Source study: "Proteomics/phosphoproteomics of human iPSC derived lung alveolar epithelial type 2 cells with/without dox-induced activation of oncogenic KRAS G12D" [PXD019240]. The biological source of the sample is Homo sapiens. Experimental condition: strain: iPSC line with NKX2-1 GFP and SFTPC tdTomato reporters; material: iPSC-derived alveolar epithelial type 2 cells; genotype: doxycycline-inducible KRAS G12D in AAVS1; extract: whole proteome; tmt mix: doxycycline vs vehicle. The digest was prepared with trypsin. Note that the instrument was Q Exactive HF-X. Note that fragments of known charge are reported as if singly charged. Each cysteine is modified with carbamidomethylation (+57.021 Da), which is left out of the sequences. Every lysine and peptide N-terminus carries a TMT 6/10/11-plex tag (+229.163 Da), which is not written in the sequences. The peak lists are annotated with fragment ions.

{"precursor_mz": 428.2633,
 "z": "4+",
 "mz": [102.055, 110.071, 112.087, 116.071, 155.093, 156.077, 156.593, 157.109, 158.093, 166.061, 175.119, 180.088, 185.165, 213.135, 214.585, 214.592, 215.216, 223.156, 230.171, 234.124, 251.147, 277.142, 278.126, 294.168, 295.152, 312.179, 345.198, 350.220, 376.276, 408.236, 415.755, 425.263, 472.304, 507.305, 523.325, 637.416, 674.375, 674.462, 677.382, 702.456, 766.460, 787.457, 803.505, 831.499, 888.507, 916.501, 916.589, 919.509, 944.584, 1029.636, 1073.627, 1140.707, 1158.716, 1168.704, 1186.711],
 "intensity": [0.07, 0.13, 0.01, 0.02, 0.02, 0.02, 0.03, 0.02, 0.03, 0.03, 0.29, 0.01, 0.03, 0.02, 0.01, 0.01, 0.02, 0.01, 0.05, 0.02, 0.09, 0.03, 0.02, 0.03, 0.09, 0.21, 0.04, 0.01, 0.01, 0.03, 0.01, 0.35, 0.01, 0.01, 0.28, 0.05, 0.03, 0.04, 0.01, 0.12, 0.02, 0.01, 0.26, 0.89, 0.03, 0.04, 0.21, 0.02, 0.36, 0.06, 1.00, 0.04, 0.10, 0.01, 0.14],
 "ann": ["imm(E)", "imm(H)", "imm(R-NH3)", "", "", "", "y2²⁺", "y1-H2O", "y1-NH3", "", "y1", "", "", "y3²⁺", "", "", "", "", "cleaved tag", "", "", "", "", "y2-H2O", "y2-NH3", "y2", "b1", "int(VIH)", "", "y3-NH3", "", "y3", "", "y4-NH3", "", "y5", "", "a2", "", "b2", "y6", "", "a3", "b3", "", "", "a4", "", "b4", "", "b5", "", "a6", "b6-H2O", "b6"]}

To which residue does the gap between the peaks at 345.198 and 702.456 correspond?
The residue matching the gap of 357.258 is lysine (K) with a TMT 6/10/11-plex tag, residue mass 357.258.

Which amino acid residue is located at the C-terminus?
Arginine, i.e. R.

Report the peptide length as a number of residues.
10 residues long.

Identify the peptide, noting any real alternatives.
DKEIELVIHR
Confidence in the match: high, 99%

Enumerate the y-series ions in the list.
y1, y2, y3, y5 and y6.

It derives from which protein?
Centrosomal protein of 131 kDa (CEP131, Q9UPN4), residues 897 to 906.

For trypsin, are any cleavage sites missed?
Number missed: 1, directly after K2.